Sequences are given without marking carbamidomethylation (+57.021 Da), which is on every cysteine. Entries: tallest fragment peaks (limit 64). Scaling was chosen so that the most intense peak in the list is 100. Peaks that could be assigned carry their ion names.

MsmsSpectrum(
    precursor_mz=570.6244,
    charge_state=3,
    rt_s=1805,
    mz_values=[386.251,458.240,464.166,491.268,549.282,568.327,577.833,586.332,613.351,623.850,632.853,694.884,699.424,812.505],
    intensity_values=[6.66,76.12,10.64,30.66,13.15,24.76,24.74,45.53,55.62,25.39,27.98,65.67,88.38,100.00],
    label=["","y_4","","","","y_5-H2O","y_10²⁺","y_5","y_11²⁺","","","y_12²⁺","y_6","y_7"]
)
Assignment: SSM[Oxidation]YANDIIIKPADR
Estimated probability: 0.99
PTMs: oxidation on M3 | Formula: C73H120N20O25S | Calculated mass: 1708.8454 Da | Share of listed intensity explained: 81% | Bonds covered: 7 of 14

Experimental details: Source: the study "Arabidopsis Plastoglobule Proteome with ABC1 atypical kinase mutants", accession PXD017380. This one is from Arabidopsis thaliana. Recorded for this sample: strain: Col-0; time: 2.5 weeks growth; medium: soil, 16 hour photoperiod. The protease here was trypsin. The instrument in this experiment was Q Exactive.